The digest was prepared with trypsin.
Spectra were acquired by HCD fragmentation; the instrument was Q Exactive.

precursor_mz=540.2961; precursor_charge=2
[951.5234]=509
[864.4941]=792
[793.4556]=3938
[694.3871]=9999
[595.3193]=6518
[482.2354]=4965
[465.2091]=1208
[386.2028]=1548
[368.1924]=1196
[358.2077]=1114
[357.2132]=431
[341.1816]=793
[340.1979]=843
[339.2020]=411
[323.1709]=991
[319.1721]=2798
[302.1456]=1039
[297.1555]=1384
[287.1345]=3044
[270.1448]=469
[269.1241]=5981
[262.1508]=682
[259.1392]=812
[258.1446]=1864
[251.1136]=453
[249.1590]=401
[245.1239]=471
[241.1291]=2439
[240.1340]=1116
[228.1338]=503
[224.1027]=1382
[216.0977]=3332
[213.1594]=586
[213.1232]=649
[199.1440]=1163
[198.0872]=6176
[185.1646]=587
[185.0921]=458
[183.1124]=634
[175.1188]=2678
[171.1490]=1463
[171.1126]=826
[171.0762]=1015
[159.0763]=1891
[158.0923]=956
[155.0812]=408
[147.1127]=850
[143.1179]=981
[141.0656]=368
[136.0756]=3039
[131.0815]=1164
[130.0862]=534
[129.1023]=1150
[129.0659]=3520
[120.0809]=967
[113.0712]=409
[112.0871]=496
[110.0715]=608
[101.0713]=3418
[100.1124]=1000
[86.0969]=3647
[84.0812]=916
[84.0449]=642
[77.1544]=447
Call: GASAVVLYGSR (99%)
Calculated mass: 1078.5771 Da
Precursor error: +0.5 ppm
Share of listed intensity explained: 81%
Cleavages seen: 9 of 10
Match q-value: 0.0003
Measured neutral mass: 1078.578 Da
Order taken from the database: G1-A2
Peak assignments:
86.0969	immonium L/I
101.0713	a2
112.0871	immonium R-17
129.0659	b2
131.0815	int AS-28
136.0756	immonium Y
141.0656	int AS-18
143.1179	int AV-28
158.0923	y1-17
159.0763	int AS
171.1126	int AV
171.1490	int VV-28
175.1188	y1
185.1646	int VL-28
198.0872	b3-18
199.1440	int VV
213.1594	int VL
216.0977	b3
240.1340	int SAV-18
245.1239	y2-17
258.1446	int SAV
259.1392	a4
262.1508	y2
269.1241	b4-18
287.1345	b4
302.1456	y3-17
319.1721	y3
357.2132	int SAVV
358.2077	a5
368.1924	b5-18
386.2028	b5
465.2091	y4-17
482.2354	y4
595.3193	y5
694.3871	y6
793.4556	y7
864.4941	y8
951.5234	y9